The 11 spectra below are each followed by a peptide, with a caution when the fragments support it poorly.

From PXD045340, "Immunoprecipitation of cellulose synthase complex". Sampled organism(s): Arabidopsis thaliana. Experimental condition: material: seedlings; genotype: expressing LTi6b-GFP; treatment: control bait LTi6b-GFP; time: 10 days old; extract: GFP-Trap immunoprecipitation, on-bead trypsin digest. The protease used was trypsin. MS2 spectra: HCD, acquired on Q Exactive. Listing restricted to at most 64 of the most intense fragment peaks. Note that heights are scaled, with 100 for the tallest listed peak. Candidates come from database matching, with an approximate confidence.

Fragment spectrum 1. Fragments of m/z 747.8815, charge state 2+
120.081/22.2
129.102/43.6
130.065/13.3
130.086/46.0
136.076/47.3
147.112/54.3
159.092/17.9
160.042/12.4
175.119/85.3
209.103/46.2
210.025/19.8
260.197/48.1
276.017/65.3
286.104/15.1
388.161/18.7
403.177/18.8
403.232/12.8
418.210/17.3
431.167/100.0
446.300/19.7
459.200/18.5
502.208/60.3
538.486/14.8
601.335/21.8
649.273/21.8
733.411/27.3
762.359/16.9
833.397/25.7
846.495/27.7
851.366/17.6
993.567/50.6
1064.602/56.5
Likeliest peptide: [Carbamyl]-SYHAFLASESVIK
Chance of being right: 85%
Also possible: another sequence or form, 15%
Explained intensity: 71% | Cleavages seen: 9 of 12
Peak identities:
120.081/22.2 "F immonium"
129.102/43.6 "y(1)-H2O"
130.065/13.3 "unknown"
130.086/46.0 "y(1)-NH3"
136.076/47.3 "Y immonium"
147.112/54.3 "y(1)"
159.092/17.9 "unknown"
160.042/12.4 "unknown"
175.119/85.3 "unknown"
209.103/46.2 "internal-HA"
210.025/19.8 "unknown"
260.197/48.1 "y(2)"
276.017/65.3 "unknown"
286.104/15.1 "unknown"
388.161/18.7 "unknown"
403.177/18.8 "a(3)"
403.232/12.8 "internal-AFLA"
418.210/17.3 "unknown"
431.167/100.0 "b(3)"
446.300/19.7 "y(4)"
459.200/18.5 "unknown"
502.208/60.3 "b(4)"
538.486/14.8 "unknown"
601.335/21.8 "y(11)^2+"
649.273/21.8 "b(5)"
733.411/27.3 "y(7)"
762.359/16.9 "b(6)"
833.397/25.7 "b(7)"
846.495/27.7 "y(8)"
851.366/17.6 "unknown"
993.567/50.6 "y(9)"
1064.602/56.5 "y(10)"

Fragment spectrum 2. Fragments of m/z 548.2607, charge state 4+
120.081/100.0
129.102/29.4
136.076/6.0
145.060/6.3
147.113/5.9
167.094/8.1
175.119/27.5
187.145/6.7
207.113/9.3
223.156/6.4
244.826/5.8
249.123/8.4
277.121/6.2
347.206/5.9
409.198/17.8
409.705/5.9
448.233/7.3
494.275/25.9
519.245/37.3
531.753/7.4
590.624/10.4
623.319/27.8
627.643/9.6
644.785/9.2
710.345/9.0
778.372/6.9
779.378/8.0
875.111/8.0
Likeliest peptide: GSFETIHIQDSTGH[Carbamidomethyl]EFATR
Chance of being right: 60%
Also possible: GSFETIH[Carbamidomethyl]IQDSTGHEFATR, 5%; another sequence or form, 35%
Peak identities under the best match:
120.081/100.0 "F immonium"
129.102/29.4 "unknown"
136.076/6.0 "unknown"
145.060/6.3 "b(2)"
147.113/5.9 "unknown"
167.094/8.1 "unknown"
175.119/27.5 "y(1)"
187.145/6.7 "unknown"
207.113/9.3 "unknown"
223.156/6.4 "unknown"
244.826/5.8 "unknown"
249.123/8.4 "internal-FE-CO"
277.121/6.2 "internal-FE"
347.206/5.9 "y(3)"
409.198/17.8 "y(6)^2+"
409.705/5.9 "unknown"
448.233/7.3 "unknown"
494.275/25.9 "y(4)"
519.245/37.3 "y(13)^3+"
531.753/7.4 "y(9)^2+"
590.624/10.4 "y(15)^3+"
623.319/27.8 "y(5)"
627.643/9.6 "unknown"
644.785/9.2 "y(11)-NH3^2+"
710.345/9.0 "unknown"
778.372/6.9 "y(13)^2+"
779.378/8.0 "unknown"
875.111/8.0 "unknown"

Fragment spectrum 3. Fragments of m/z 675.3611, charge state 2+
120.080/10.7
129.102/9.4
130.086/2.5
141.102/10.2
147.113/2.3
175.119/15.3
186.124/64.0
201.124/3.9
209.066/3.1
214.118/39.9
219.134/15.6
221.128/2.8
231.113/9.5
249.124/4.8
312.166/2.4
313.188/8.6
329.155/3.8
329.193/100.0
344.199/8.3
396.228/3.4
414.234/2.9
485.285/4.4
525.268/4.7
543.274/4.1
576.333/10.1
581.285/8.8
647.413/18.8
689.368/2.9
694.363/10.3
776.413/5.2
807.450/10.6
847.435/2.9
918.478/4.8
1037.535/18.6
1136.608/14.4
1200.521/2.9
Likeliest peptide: [Carbamidomethyl]-GVVTEIIHDPGR
Chance of being right: 70%
Also possible: another sequence or form, 30%
Peak identities:
120.080/10.7 "unknown"
129.102/9.4 "unknown"
130.086/2.5 "unknown"
141.102/10.2 "unknown"
147.113/2.3 "unknown"
175.119/15.3 "y(1)"
186.124/64.0 "a(2)"
201.124/3.9 "internal-VT"
209.066/3.1 "unknown"
214.118/39.9 "b(2)"
219.134/15.6 "unknown"
221.128/2.8 "unknown"
231.113/9.5 "unknown"
249.124/4.8 "unknown"
312.166/2.4 "y(3)-NH3"
313.188/8.6 "b(3)"
329.155/3.8 "unknown"
329.193/100.0 "y(3)"
344.199/8.3 "unknown"
396.228/3.4 "b(4)-H2O"
414.234/2.9 "b(4)"
485.285/4.4 "unknown"
525.268/4.7 "b(5)-H2O"
543.274/4.1 "b(5)"
576.333/10.1 "unknown"
581.285/8.8 "y(5)"
647.413/18.8 "unknown"
689.368/2.9 "unknown"
694.363/10.3 "y(6)"
776.413/5.2 "unknown"
807.450/10.6 "y(7)"
847.435/2.9 "unknown"
918.478/4.8 "y(8)-H2O"
1037.535/18.6 "y(9)"
1136.608/14.4 "y(10)"
1200.521/2.9 "unknown"

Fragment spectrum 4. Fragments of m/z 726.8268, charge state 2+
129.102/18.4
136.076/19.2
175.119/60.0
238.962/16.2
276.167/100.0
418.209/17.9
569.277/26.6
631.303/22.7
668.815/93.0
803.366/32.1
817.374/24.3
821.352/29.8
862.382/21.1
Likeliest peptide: DAEYRGEPEETR selected as M+1
Chance of being right: 90%
Also possible: n/a
Explained intensity: 73% | Cleavages seen: 5 of 11
Peak identities:
129.102/18.4 "unknown"
136.076/19.2 "Y immonium"
175.119/60.0 "y(1)"
238.962/16.2 "unknown"
276.167/100.0 "y(2)"
418.209/17.9 "unknown"
569.277/26.6 "unknown"
631.303/22.7 "y(5)"
668.815/93.0 "y(11)^2+"
803.366/32.1 "unknown"
817.374/24.3 "y(7)"
821.352/29.8 "b(7)"
862.382/21.1 "unknown"

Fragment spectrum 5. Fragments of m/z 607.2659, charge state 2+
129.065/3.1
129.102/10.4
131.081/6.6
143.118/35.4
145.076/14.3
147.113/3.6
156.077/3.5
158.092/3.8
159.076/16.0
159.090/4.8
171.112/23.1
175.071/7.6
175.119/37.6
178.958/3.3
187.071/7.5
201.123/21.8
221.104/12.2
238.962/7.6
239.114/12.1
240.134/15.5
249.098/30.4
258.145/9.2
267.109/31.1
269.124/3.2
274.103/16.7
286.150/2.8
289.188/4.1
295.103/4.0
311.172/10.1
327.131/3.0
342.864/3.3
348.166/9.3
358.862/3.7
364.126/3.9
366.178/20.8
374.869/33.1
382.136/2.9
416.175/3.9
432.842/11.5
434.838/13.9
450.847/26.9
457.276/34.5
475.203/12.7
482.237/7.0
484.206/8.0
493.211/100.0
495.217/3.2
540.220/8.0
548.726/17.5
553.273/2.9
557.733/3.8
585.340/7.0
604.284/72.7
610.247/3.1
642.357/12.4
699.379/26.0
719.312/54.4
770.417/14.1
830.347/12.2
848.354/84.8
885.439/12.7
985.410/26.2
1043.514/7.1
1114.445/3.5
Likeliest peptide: VEHEDGGWER
Chance of being right: 99%
Also possible: n/a
Explained intensity: 55% | Cleavages seen: 6 of 9
Peak identities:
129.065/3.1 "unknown"
129.102/10.4 "unknown"
131.081/6.6 "unknown"
143.118/35.4 "unknown"
145.076/14.3 "unknown"
147.113/3.6 "unknown"
156.077/3.5 "unknown"
158.092/3.8 "y(1)-NH3"
159.076/16.0 "unknown"
159.090/4.8 "W immonium"
171.112/23.1 "unknown"
175.071/7.6 "unknown"
175.119/37.6 "y(1)"
178.958/3.3 "unknown"
187.071/7.5 "unknown"
201.123/21.8 "a(2)"
221.104/12.2 "unknown"
238.962/7.6 "unknown"
239.114/12.1 "internal-EH-CO"
240.134/15.5 "unknown"
249.098/30.4 "internal-EH-H2O"
258.145/9.2 "unknown"
267.109/31.1 "internal-EH"
269.124/3.2 "unknown"
274.103/16.7 "unknown"
286.150/2.8 "y(2)-H2O"
289.188/4.1 "unknown"
295.103/4.0 "unknown"
311.172/10.1 "unknown"
327.131/3.0 "unknown"
342.864/3.3 "unknown"
348.166/9.3 "b(3)-H2O"
358.862/3.7 "unknown"
364.126/3.9 "internal-HED-H2O"
366.178/20.8 "b(3)"
374.869/33.1 "unknown"
382.136/2.9 "internal-HED"
416.175/3.9 "unknown"
432.842/11.5 "unknown"
434.838/13.9 "unknown"
450.847/26.9 "unknown"
457.276/34.5 "unknown"
475.203/12.7 "unknown"
482.237/7.0 "unknown"
484.206/8.0 "y(8)-H2O^2+"
493.211/100.0 "y(8)^2+"
495.217/3.2 "b(4)"
540.220/8.0 "unknown"
548.726/17.5 "y(9)-H2O^2+"
553.273/2.9 "unknown"
557.733/3.8 "y(9)^2+"
585.340/7.0 "unknown"
604.284/72.7 "y(5)"
610.247/3.1 "b(5)"
642.357/12.4 "unknown"
699.379/26.0 "unknown"
719.312/54.4 "y(6)"
770.417/14.1 "unknown"
830.347/12.2 "y(7)-H2O"
848.354/84.8 "y(7)"
885.439/12.7 "unknown"
985.410/26.2 "y(8)"
1043.514/7.1 "unknown"
1114.445/3.5 "y(9)"

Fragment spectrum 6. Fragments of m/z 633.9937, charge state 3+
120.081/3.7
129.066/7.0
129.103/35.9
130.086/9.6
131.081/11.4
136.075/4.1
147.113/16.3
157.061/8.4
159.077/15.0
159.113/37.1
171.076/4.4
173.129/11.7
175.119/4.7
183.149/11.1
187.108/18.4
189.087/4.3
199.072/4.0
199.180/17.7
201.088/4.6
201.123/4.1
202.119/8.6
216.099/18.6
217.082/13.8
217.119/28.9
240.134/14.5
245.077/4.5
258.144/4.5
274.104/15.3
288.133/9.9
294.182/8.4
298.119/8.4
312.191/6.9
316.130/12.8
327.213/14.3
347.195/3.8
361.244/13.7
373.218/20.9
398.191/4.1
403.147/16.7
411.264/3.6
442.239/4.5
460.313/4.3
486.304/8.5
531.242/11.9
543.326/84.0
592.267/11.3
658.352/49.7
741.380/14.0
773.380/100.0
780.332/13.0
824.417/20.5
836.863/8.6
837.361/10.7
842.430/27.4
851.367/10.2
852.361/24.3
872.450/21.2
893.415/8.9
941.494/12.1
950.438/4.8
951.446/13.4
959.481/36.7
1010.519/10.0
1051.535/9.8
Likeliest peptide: TGDEKPITVSVDDGIRPT
Chance of being right: 99%
Also possible: n/a
Explained intensity: 66% | Cleavages seen: 14 of 17
Peak identities:
120.081/3.7 "unknown"
129.066/7.0 "unknown"
129.103/35.9 "unknown"
130.086/9.6 "unknown"
131.081/11.4 "a(2)"
136.075/4.1 "unknown"
147.113/16.3 "unknown"
157.061/8.4 "unknown"
159.077/15.0 "b(2)"
159.113/37.1 "internal-VS-CO"
171.076/4.4 "unknown"
173.129/11.7 "internal-TV-CO"
175.119/4.7 "unknown"
183.149/11.1 "unknown"
187.108/18.4 "internal-VS"
189.087/4.3 "unknown"
199.072/4.0 "unknown"
199.180/17.7 "unknown"
201.088/4.6 "unknown"
201.123/4.1 "internal-TV"
202.119/8.6 "unknown"
216.099/18.6 "unknown"
217.082/13.8 "internal-DE-CO"
217.119/28.9 "y(2)"
240.134/14.5 "internal-EK-H2O"
245.077/4.5 "internal-DE"
258.144/4.5 "internal-EK"
274.104/15.3 "b(3)"
288.133/9.9 "unknown"
294.182/8.4 "internal-PIT-H2O"
298.119/8.4 "unknown"
312.191/6.9 "internal-PIT"
316.130/12.8 "unknown"
327.213/14.3 "internal-GIR"
347.195/3.8 "unknown"
361.244/13.7 "unknown"
373.218/20.9 "y(3)"
398.191/4.1 "unknown"
403.147/16.7 "b(4)"
411.264/3.6 "internal-PITV"
442.239/4.5 "internal-DGIR"
460.313/4.3 "unknown"
486.304/8.5 "y(4)"
531.242/11.9 "b(5)"
543.326/84.0 "y(5)"
592.267/11.3 "unknown"
658.352/49.7 "y(6)"
741.380/14.0 "b(7)"
773.380/100.0 "y(7)"
780.332/13.0 "unknown"
824.417/20.5 "b(8)-H2O"
836.863/8.6 "unknown"
837.361/10.7 "unknown"
842.430/27.4 "b(8)"
851.367/10.2 "unknown"
852.361/24.3 "unknown"
872.450/21.2 "y(8)"
893.415/8.9 "unknown"
941.494/12.1 "b(9)"
950.438/4.8 "unknown"
951.446/13.4 "unknown"
959.481/36.7 "y(9)"
1010.519/10.0 "b(10)-H2O"
1051.535/9.8 "unknown"

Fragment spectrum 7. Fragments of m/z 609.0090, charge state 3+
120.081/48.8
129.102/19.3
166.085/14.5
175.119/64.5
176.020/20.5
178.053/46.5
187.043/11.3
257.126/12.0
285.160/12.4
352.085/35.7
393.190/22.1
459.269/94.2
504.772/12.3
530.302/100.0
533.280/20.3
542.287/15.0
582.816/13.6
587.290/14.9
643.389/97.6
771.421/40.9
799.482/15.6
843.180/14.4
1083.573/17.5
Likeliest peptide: VM[Oxidation]LRPASPGTGVIAGGAVR
Chance of being right: 90%
Also possible: n/a
Explained intensity: 66% | Cleavages seen: 7 of 18
Peak identities:
120.081/48.8 "unknown"
129.102/19.3 "unknown"
166.085/14.5 "unknown"
175.119/64.5 "y(1)"
176.020/20.5 "unknown"
178.053/46.5 "unknown"
187.043/11.3 "unknown"
257.126/12.0 "internal-AGGA"
285.160/12.4 "unknown"
352.085/35.7 "unknown"
393.190/22.1 "unknown"
459.269/94.2 "y(5)"
504.772/12.3 "b(10)-H2O^2+"
530.302/100.0 "y(6)"
533.280/20.3 "b(11)-H2O^2+"
542.287/15.0 "b(11)^2+"
582.816/13.6 "b(12)-H2O^2+"
587.290/14.9 "unknown"
643.389/97.6 "y(7)"
771.421/40.9 "b(7)"
799.482/15.6 "y(9)"
843.180/14.4 "unknown"
1083.573/17.5 "b(11)"

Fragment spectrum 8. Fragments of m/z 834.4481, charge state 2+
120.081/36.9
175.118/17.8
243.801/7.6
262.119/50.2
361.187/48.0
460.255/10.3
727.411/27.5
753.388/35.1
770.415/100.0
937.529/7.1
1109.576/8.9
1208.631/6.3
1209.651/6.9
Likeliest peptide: [Carbamyl]-AFVVVGDGNGHVGLGVK
Chance of being right: 35%
Also possible: another sequence or form, 65%
Peak identities:
120.081/36.9 "F immonium"
175.118/17.8 "unknown"
243.801/7.6 "unknown"
262.119/50.2 "b(2)"
361.187/48.0 "b(3)"
460.255/10.3 "b(4)"
727.411/27.5 "unknown"
753.388/35.1 "unknown"
770.415/100.0 "unknown"
937.529/7.1 "y(10)"
1109.576/8.9 "y(12)"
1208.631/6.3 "y(13)"
1209.651/6.9 "unknown"

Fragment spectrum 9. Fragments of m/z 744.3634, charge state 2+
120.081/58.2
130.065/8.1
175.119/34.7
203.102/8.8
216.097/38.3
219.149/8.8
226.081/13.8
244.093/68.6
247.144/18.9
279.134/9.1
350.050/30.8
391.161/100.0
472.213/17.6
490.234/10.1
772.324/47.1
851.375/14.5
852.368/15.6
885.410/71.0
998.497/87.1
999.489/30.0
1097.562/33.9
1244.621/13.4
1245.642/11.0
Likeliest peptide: NEFVLINADEN[Ammonia-loss]AR
Chance of being right: 65%
Also possible: another sequence or form, 35%
Peak identities:
120.081/58.2 "F immonium"
130.065/8.1 "unknown"
175.119/34.7 "y(1)"
203.102/8.8 "unknown"
216.097/38.3 "a(2)"
219.149/8.8 "internal-FV-CO"
226.081/13.8 "b(2)-H2O"
244.093/68.6 "b(2)"
247.144/18.9 "internal-FV"
279.134/9.1 "unknown"
350.050/30.8 "unknown"
391.161/100.0 "b(3)"
472.213/17.6 "y(4)"
490.234/10.1 "b(4)"
772.324/47.1 "y(7)"
851.375/14.5 "unknown"
852.368/15.6 "unknown"
885.410/71.0 "y(8)"
998.497/87.1 "y(9)"
999.489/30.0 "b(9)-NH3"
1097.562/33.9 "y(10)"
1244.621/13.4 "y(11)"
1245.642/11.0 "unknown"

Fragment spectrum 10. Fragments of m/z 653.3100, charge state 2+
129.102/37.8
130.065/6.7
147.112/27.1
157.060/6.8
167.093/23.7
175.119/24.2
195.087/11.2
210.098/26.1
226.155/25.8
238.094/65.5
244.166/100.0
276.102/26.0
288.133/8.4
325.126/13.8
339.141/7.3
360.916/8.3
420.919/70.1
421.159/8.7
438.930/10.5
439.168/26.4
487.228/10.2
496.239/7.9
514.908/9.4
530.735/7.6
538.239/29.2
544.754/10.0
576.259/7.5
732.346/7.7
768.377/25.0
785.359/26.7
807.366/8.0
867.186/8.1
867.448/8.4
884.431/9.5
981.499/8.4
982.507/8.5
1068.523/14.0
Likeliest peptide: [Carbamyl]-GHSNVWNSHPK
Chance of being right: 90%
Also possible: n/a
Explained intensity: 60% | Cleavages seen: 6 of 10
Peak identities:
129.102/37.8 "y(1)-H2O"
130.065/6.7 "unknown"
147.112/27.1 "y(1)"
157.060/6.8 "unknown"
167.093/23.7 "unknown"
175.119/24.2 "unknown"
195.087/11.2 "unknown"
210.098/26.1 "a(2)"
226.155/25.8 "y(2)-H2O"
238.094/65.5 "b(2)"
244.166/100.0 "y(2)"
276.102/26.0 "unknown"
288.133/8.4 "unknown"
325.126/13.8 "b(3)"
339.141/7.3 "internal-HSN"
360.916/8.3 "unknown"
420.919/70.1 "unknown"
421.159/8.7 "b(4)-H2O"
438.930/10.5 "unknown"
439.168/26.4 "b(4)"
487.228/10.2 "internal-SNVW"
496.239/7.9 "unknown"
514.908/9.4 "unknown"
530.735/7.6 "unknown"
538.239/29.2 "b(5)"
544.754/10.0 "unknown"
576.259/7.5 "unknown"
732.346/7.7 "unknown"
768.377/25.0 "y(6)"
785.359/26.7 "unknown"
807.366/8.0 "unknown"
867.186/8.1 "unknown"
867.448/8.4 "y(7)"
884.431/9.5 "unknown"
981.499/8.4 "y(8)"
982.507/8.5 "y(8) 13C"
1068.523/14.0 "y(9)"

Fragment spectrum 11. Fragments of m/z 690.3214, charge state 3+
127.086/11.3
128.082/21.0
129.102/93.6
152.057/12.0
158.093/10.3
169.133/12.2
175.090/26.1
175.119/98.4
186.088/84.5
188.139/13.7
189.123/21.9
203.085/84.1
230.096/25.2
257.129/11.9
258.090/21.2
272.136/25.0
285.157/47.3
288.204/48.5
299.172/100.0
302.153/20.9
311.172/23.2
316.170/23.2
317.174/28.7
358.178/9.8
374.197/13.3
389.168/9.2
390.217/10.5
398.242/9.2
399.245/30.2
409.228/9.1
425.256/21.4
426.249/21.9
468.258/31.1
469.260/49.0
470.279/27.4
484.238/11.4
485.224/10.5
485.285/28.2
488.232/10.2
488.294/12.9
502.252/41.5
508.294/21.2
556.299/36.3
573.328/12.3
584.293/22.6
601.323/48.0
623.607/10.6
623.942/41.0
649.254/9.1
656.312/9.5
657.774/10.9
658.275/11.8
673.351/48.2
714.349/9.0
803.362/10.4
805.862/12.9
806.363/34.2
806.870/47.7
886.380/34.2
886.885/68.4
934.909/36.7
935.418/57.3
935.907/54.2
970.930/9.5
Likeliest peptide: KAPC[Carbamidomethyl]GEGTNTW[Dioxidation]DRFELR
Chance of being right: 35%
Also possible: another sequence or form, 65%
Peak identities:
127.086/11.3 "unknown"
128.082/21.0 "unknown"
129.102/93.6 "unknown"
152.057/12.0 "unknown"
158.093/10.3 "y(1)-NH3"
169.133/12.2 "unknown"
175.090/26.1 "unknown"
175.119/98.4 "y(1)"
186.088/84.5 "unknown"
188.139/13.7 "unknown"
189.123/21.9 "unknown"
203.085/84.1 "unknown"
230.096/25.2 "unknown"
257.129/11.9 "unknown"
258.090/21.2 "unknown"
272.136/25.0 "unknown"
285.157/47.3 "unknown"
288.204/48.5 "y(2)"
299.172/100.0 "unknown"
302.153/20.9 "unknown"
311.172/23.2 "unknown"
316.170/23.2 "unknown"
317.174/28.7 "unknown"
358.178/9.8 "unknown"
374.197/13.3 "unknown"
389.168/9.2 "unknown"
390.217/10.5 "unknown"
398.242/9.2 "unknown"
399.245/30.2 "unknown"
409.228/9.1 "unknown"
425.256/21.4 "unknown"
426.249/21.9 "unknown"
468.258/31.1 "unknown"
469.260/49.0 "unknown"
470.279/27.4 "unknown"
484.238/11.4 "unknown"
485.224/10.5 "unknown"
485.285/28.2 "unknown"
488.232/10.2 "unknown"
488.294/12.9 "unknown"
502.252/41.5 "unknown"
508.294/21.2 "unknown"
556.299/36.3 "unknown"
573.328/12.3 "unknown"
584.293/22.6 "unknown"
601.323/48.0 "unknown"
623.607/10.6 "unknown"
623.942/41.0 "y(15)^3+"
649.254/9.1 "unknown"
656.312/9.5 "unknown"
657.774/10.9 "unknown"
658.275/11.8 "unknown"
673.351/48.2 "unknown"
714.349/9.0 "unknown"
803.362/10.4 "unknown"
805.862/12.9 "unknown"
806.363/34.2 "unknown"
806.870/47.7 "y(13)^2+"
886.380/34.2 "unknown"
886.885/68.4 "y(14)^2+"
934.909/36.7 "unknown"
935.418/57.3 "y(15)^2+"
935.907/54.2 "unknown"
970.930/9.5 "y(16)^2+"